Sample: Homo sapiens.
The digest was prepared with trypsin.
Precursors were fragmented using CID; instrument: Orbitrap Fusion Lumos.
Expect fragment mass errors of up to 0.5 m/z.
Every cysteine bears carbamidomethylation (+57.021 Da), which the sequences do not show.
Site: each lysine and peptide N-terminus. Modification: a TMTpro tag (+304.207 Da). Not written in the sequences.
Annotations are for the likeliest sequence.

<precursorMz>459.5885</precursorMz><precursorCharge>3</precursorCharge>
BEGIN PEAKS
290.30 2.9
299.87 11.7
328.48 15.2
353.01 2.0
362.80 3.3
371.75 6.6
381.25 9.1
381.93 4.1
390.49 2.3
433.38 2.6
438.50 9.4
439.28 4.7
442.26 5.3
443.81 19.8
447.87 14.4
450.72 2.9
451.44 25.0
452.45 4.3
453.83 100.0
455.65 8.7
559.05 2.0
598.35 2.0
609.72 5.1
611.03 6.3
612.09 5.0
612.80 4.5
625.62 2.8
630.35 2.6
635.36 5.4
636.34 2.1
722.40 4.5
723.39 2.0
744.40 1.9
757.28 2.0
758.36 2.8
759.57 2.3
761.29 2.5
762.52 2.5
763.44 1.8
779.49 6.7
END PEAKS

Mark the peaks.
451.44 y1+; 598.35 y2+; 299.87 y2++; 328.48 y3++; 371.75 y4++; 635.36 b3+; 722.40 b4+; 779.49 b5+; 433.38 y1-H2O+; 381.25 b5-H2O++; 453.83 parent-H2O+++; 452.45 y1+ iso1; 636.34 b3+ iso1; 723.39 b4+ iso1

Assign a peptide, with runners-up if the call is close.
VCASGM(ox)K
Confidence in the match: 0.90

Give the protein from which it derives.
Acetyl-CoA acetyltransferase, mitochondrial (ACAT1, P24752), residues 125 to 131.

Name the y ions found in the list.
y1, y2, y3 and y4.